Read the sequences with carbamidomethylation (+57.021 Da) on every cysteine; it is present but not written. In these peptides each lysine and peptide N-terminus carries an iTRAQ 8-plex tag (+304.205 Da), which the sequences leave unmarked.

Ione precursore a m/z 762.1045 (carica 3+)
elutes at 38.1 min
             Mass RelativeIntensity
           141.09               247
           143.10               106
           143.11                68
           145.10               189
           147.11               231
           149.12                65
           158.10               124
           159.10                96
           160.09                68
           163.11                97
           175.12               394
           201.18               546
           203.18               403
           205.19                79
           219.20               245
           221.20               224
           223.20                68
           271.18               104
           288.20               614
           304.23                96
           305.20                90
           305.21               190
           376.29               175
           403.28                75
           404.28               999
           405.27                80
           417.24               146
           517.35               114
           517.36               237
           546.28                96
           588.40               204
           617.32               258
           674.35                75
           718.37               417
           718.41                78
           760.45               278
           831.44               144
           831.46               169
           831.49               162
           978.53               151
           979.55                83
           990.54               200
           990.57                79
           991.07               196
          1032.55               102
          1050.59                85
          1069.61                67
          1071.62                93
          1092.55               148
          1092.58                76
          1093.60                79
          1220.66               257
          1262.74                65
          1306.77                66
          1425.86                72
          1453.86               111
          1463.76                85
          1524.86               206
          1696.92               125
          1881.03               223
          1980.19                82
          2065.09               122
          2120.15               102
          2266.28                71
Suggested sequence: VLAGDKNFITAEELR - secure, 99%
Theoretical neutral mass: 2283.3048 Da
Bonds covered: 13 of 14
Order taken from the database: G4-D5
Peak identities:
  158.10 y1-NH3
  175.12 y1
  271.18 y2-NH3
  288.20 y2
  305.21 tag ion
  376.29 a1
  404.28 b1
  417.24 y3
  517.36 b2
  546.28 y4
  588.40 b3
  617.32 y5
  718.37 y6
  760.45 b5
  831.46 y7
  978.53 y8
  990.54 b13-NH3 2+
  1092.58 y9
  1306.77 b7
  1425.86 a8
  1453.86 b8
  1524.86 y10
  1696.92 y12
  1881.03 y14

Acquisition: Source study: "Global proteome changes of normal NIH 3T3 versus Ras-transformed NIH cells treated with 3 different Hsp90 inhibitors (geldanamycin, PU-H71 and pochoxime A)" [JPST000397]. Taxon: Mus musculus. The sample: material: cultured fibroblast cells; time: 24 h treatment; medium: DMEM with 10% fetal bovine serum; mixed in run: normal NIH-3T3 and Ras-transformed NIH-3T3 cells treated with vehicle (DMSO), geldanamycin, PU-H71 or pochoxime A. The proteins had been digested by trypsin. Data acquired on TripleTOF 5600.